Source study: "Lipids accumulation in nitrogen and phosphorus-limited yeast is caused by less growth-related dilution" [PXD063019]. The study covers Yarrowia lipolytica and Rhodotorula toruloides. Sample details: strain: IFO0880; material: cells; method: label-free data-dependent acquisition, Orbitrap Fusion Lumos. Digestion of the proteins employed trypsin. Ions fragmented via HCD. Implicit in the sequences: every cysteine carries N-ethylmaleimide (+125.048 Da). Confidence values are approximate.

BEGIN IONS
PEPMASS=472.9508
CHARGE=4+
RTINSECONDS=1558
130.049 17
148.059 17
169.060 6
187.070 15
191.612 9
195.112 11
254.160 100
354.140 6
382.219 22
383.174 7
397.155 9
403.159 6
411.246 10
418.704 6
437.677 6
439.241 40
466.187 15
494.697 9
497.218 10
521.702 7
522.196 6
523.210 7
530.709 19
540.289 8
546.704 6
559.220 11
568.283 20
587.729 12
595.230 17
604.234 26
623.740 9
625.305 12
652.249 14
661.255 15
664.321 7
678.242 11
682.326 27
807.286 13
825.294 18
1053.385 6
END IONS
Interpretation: RPQGEGGPGPMPQQGGGEE + an aluminium ion in place of three protons (+23.958 Da) (site open)
Estimated probability: 0.90
Could also be: nothing close
Ion assignments:
b2	254.160
b4	439.241
b7	682.326
b3	382.219
b5	568.283
y8	825.294
y1-H2O	130.049
y1	148.059
GE internal	187.070
y8-H2O	807.286
b6	625.305
a4	411.246
b3^2	191.612
a5	540.289
b7-H2O	664.321
PGPM internal	383.174
GE-H2O internal	169.060
y10	1053.385
b9^2	418.704